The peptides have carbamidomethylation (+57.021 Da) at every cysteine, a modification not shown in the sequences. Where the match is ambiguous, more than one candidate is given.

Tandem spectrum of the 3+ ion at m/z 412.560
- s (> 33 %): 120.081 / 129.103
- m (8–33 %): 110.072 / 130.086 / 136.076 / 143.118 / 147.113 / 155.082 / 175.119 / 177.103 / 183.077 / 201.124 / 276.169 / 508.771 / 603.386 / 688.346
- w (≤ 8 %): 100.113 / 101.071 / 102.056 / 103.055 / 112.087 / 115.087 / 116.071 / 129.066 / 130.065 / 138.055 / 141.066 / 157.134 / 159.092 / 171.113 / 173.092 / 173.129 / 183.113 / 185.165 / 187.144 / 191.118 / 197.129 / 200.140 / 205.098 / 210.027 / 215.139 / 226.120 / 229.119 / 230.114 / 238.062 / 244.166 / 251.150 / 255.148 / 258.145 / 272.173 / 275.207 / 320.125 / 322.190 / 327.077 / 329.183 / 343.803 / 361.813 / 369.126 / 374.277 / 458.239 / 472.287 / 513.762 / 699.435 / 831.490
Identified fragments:
  101.071 Imm-Q
  102.056 a1
  120.081 Imm-F
  129.103 y1-H2O
  130.086 y1-NH3
  147.113 y1
  173.092 a2
  183.077 b2-H2O
  230.114 a3
  275.207 y2
  320.125 GFD internal
  329.183 TQV internal
  374.277 y3
  603.386 y5
  699.435 y6-NH3
  831.490 y7
Best match: EAGFDLTQVKK
Conf.: 0.99
Molecular formula: C55H90N14O18; Calculated mass: 1234.6558 Da; Share of listed intensity explained: 44%; Bonds covered: 5 of 10; Protein: Thioredoxin domain-containing protein 3 (NME8, Q8N427); Protein positions: 475-485; Taxon: Homo sapiens; Precursor neutral mass: 1234.658 Da; Order not fixed by the main ion series: E1-F4, D5-L6, T7-Q8

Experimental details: Organism(s): Homo sapiens. Sample details: material: ejaculated spermatozoa. Protein cleavage by trypsin. Peptides were fragmented with HCD.